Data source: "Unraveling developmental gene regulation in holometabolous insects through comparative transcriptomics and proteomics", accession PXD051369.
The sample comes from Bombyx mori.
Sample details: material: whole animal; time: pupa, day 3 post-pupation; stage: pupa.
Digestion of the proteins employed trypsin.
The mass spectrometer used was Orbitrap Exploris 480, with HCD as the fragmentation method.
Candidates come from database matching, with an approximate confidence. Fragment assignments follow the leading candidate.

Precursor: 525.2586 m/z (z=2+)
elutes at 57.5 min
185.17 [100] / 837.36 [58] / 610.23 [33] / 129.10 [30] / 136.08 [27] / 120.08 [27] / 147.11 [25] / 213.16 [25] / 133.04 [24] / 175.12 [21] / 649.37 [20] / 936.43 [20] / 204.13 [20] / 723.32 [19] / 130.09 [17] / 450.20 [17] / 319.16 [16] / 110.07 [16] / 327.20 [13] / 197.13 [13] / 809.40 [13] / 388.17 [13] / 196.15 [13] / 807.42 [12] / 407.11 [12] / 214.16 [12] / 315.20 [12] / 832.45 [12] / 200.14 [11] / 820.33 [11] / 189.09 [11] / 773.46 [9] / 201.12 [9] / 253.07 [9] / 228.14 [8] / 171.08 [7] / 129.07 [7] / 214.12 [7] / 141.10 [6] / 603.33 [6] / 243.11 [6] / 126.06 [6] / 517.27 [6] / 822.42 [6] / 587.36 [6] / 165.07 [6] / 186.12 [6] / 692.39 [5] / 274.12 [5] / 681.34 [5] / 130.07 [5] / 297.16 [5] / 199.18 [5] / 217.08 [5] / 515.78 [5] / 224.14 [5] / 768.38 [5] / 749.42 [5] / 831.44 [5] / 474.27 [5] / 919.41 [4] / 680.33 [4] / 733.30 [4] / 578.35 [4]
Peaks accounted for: y1+ at 147.11 | y2+ at 204.13 | y3+ at 319.16 | y4+ at 450.20 | y5+ at 610.23 | y6+ at 723.32 | y7+ at 837.36 | y8+ at 936.43 | b2+ at 213.16 | b3+ at 327.20 | y1-H2O+ at 129.10 | y1-NH3+ at 130.09 | y2-H2O+ at 186.12 | y7-NH3+ at 820.33 | y8-NH3+ at 919.41 | a2+ at 185.17 | internal NL-CO at 200.14 | internal VN at 214.12 | internal NL at 228.14 | internal LC[Carbamidomethyl] at 274.12 | internal NLC[Carbamidomethyl] at 388.17 | internal C[Carbamidomethyl]MD at 407.11 | immonium C(cam) at 133.04
Sequence: IVNLC[Carbamidomethyl]MDGK (confidence 99%)
Modified residues: carbamidomethylation on C5
Molecular formula: C43H76N12O14S2
Theoretical neutral mass: 1048.5045 Da
Precursor error: -1.8 ppm
Bonds covered: 8 of 8